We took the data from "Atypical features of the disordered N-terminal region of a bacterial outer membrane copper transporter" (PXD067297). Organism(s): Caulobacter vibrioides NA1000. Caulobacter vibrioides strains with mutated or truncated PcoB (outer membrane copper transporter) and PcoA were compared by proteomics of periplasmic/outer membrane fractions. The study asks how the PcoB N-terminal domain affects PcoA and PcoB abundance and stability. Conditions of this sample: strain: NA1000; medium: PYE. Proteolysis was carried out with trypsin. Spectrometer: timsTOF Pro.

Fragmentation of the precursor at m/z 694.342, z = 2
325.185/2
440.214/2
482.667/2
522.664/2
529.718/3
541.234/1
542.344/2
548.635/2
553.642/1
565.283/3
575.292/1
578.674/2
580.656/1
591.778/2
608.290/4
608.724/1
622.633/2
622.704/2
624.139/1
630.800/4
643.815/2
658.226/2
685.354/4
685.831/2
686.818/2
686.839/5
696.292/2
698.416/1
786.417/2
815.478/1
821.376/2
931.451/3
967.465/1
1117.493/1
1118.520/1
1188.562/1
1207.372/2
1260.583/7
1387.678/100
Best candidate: KAAADLDQAEAER
Reliability: medium
Neutral mass: 1386.669 Da
Fragment matches: p (1387.678), b7 (685.354), y8 (931.451), p-NH3^2 (685.831), b5-NH3 (440.214), b4-NH3 (325.185), y10 (1117.493), y11 (1188.562)